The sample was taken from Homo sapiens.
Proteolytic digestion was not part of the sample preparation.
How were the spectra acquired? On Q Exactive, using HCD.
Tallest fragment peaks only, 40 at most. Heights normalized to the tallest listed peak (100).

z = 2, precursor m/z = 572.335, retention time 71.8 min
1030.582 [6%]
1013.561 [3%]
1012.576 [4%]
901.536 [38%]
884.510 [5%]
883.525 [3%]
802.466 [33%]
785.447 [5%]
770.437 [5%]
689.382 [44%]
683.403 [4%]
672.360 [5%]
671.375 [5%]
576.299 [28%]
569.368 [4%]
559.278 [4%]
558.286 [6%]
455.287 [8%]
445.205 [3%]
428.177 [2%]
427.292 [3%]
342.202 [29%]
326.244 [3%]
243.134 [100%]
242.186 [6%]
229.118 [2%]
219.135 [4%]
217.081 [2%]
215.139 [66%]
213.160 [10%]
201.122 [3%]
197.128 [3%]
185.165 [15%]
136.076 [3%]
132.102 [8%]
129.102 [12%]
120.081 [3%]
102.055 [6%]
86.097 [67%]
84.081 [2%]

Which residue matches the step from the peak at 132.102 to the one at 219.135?
The gap is 87.033, which matches serine (S), residue mass 87.032.

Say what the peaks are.
132.102 is y1; 219.135 is y2; 576.299 is y5; 689.382 is y6; 802.466 is y7; 901.536 is y8; 1030.582 is y9; 243.134 is b2; 342.202 is b3; 455.287 is b4; 1012.576 is b9; 201.122 is y2-H2O; 558.286 is y5-H2O; 671.375 is y6-H2O; 672.360 is y6-NH3; 785.447 is y7-NH3; 883.525 is y8-H2O; 884.510 is y8-NH3; 1013.561 is y9-NH3; 215.139 is a2; 427.292 is a4; 185.165 is internal VI-CO; 213.160 is internal VI; 229.118 is internal EV; 242.186 is internal IK; 326.244 is internal VII; 445.205 is internal KDNS; 84.081 is K-NH3 immonium; 86.097 is L/I immonium; 102.055 is E immonium

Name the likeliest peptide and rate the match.
LEVIIKDNSL (prob. 99%)

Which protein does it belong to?
Cyclin-dependent kinase 7 (CDK7, P50613), residues 98 to 107.

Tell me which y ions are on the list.
y1, y2, y5, y6, y7, y8 and y9.

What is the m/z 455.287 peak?
The annotation at m/z 455.287 is b4, which stands for the first 4 residues (LEVI), charge 1+.

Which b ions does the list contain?
b2, b3, b4 and b9.